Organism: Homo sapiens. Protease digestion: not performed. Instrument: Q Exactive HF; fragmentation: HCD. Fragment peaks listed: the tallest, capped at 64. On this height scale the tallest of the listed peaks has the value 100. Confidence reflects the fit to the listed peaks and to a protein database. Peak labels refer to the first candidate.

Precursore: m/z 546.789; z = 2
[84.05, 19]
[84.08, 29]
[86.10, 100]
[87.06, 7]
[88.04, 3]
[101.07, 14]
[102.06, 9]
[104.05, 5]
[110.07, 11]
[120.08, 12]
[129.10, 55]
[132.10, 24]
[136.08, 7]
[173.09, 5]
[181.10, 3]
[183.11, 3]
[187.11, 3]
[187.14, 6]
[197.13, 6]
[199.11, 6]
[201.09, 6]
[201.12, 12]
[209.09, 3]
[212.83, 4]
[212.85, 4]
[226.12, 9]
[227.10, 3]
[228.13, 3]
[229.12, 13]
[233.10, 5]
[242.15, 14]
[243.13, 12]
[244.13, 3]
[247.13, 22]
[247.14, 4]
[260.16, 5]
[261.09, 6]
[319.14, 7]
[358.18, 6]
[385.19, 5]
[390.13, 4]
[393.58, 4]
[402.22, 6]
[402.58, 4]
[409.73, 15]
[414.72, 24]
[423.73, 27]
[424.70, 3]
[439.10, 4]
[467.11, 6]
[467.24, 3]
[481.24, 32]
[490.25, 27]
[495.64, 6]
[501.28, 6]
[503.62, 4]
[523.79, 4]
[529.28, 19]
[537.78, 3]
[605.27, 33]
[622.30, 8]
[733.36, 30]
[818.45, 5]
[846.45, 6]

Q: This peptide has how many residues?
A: 9 residues long.

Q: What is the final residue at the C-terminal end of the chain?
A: It is leucine or isoleucine (L/I).

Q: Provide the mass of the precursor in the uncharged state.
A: 1091.563 Da, the result of (m/z minus 1.00728) times 2.

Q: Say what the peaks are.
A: 132.10 = y1+; 247.13 = y2+; 490.25 = b4+; 605.27 = b5+; 733.36 = b6+; 846.45 = b7+; 423.73 = b7++; 481.24 = b8++; 229.12 = y2-H2O+; 358.18 = b6-H2O++; 414.72 = b7-H2O++; 818.45 = a7+; 537.78 = precursor-H2O++; 244.13 = internal DK; 84.05 = Imm-E-H2O; 84.08 = Imm-K-NH3; 86.10 = Imm-L/I; 88.04 = Imm-D; 102.06 = Imm-E; 120.08 = Imm-F

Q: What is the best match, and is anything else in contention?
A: REGFDKIDL
ID confidence: 0.98

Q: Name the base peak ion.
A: The peak at m/z 86.10 is assigned to Imm-L/I, which represents the immonium ion of leucine or isoleucine.